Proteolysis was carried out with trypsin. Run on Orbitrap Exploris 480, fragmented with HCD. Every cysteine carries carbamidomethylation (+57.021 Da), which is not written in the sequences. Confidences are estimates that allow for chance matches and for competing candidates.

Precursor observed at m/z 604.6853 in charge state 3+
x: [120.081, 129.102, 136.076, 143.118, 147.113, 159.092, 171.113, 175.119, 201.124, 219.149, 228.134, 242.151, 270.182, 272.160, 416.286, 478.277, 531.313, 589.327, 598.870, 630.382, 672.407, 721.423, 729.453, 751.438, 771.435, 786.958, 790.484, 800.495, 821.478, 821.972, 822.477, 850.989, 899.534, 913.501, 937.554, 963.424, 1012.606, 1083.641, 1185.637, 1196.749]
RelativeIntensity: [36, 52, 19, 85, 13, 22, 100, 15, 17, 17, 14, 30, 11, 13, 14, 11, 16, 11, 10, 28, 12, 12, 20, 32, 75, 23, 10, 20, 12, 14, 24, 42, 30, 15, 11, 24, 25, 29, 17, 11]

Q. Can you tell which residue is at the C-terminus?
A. It is lysine (K).

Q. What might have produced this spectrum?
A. GIVTGIEKDVAVVDVGLK
Certainty: very strong
Next best: n/a

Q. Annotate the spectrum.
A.
ion	m/z
y1+	147.113
y4+	416.286
y5+	531.313
y6+	630.382
y7+	729.453
y8+	800.495
y14++	721.423
y16++	821.478
b2+	171.113
b3+	270.182
b9+	913.501
y1-H2O+	129.102
a2+	143.118
internal TGI	272.160
y16++ iso1	821.972
y16++ iso2	822.477

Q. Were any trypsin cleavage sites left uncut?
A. Yes, 1; the enzyme did not cut after K8.